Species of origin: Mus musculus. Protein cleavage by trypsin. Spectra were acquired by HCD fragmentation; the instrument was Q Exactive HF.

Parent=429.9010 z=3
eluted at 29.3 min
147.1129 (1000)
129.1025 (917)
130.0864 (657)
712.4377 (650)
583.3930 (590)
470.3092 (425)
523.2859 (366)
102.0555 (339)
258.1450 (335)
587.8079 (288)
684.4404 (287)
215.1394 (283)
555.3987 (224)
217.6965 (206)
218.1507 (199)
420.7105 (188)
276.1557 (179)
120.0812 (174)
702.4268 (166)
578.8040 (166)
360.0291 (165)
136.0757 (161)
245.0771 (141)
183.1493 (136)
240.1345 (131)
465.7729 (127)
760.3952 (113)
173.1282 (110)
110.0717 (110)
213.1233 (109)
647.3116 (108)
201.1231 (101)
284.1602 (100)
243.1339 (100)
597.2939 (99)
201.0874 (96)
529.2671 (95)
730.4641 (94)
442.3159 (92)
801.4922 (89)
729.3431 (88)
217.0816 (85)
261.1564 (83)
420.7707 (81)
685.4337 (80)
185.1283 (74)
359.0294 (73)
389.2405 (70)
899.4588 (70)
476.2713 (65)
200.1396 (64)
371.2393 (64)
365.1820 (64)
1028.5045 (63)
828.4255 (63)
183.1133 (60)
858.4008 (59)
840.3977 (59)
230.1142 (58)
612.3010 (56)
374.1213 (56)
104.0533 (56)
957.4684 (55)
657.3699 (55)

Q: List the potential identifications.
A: IEDEVTRQVAK
Match confidence: confident

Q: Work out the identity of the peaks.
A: 147.1129 (y1), 218.1507 (y2), 702.4268 (y6), 801.4922 (y7), 465.7729 (y8^2), 523.2859 (y9^2), 587.8079 (y10^2), 243.1339 (b2), 129.1025 (y1-18), 130.0864 (y1-17), 200.1396 (y2-18), 201.1231 (y2-17), 578.8040 (y10-18^2), 215.1394 (a2), 374.1213 (internal EDE), 102.0555 (immonium E)

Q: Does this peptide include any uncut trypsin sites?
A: It contains 1, located after R7.

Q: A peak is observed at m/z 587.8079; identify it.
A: The peak at m/z 587.8079 comes from y10^2, that is, the last 10 residues (EDEVTRQVAK), charge 2+.